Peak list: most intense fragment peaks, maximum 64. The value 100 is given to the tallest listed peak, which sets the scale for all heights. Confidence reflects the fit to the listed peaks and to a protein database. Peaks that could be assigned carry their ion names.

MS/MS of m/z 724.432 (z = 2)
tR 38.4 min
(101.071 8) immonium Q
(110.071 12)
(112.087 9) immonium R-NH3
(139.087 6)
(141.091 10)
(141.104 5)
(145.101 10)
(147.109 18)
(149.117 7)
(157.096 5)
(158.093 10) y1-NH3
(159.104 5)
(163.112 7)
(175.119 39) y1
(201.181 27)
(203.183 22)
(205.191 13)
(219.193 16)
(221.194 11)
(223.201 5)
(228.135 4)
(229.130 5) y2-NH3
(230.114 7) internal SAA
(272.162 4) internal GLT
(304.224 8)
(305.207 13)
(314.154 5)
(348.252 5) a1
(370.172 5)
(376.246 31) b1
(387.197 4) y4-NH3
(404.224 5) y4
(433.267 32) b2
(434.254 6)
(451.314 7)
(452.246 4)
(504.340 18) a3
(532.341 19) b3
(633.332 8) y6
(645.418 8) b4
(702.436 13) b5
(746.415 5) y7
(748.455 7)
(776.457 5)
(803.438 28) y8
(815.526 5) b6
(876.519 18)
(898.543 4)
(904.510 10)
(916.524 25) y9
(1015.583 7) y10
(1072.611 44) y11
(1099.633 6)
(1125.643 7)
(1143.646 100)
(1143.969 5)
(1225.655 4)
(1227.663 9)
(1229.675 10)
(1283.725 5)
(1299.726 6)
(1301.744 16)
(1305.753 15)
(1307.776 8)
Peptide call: (+304.21)-AGVIGLTQSAAR [confident]
Matched intensity: 42%
Backbone bonds with an ion: 8 of 11
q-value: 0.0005
Observed mass: 1446.849 Da
Order taken from the database: T7-Q8, S9-A11

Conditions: organism=Capra hircus. Sample conditions: strain: Anhui white goat; material: ovary; itraq mix: prepubertal and pubertal ovaries. The protease used was trypsin. The instrument was Q Exactive HF.